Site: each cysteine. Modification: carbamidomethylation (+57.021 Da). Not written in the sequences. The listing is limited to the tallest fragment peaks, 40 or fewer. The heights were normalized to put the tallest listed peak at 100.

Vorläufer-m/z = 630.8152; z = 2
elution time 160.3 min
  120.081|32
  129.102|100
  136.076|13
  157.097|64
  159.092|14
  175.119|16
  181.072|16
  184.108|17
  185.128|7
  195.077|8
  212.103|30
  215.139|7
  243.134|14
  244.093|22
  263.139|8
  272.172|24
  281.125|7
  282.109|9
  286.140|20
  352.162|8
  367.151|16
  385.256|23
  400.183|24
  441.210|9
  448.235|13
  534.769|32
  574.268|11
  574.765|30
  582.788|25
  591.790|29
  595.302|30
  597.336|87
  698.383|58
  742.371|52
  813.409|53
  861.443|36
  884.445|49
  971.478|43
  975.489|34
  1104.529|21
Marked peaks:
175.12	y1 +R
272.17	y2 +P
385.26	y3 +L
597.34	y5 +PD
698.38	y6 +T
861.44	y7 +Y
975.49	y8 +N
1104.53	y9 +E
157.10	b1 +[+43.0058]-I
286.14	b2 +E
400.18	b3 +N
129.10	a1
244.09	internal EN
136.08	Y immonium
Putative peptide: [+43.0058]-IENYTPDLPR
Probability correct: 0.99
Mass error: +1.0 ppm
Matched intensity: 49%
Precursor neutral mass: 1259.616 Da
Residues whose order the peaks leave open: P6-D7

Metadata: The analysed material came from Homo sapiens. Experimental condition: material: cells; strain: 143B.TK- and its rho0 derivative (mixed); method: SILAC labelling, Q Exactive; silac mix: rho0 cells versus parental 143B.TK- cells. Proteolysis was carried out with trypsin. The spectra were recorded with HCD fragmentation.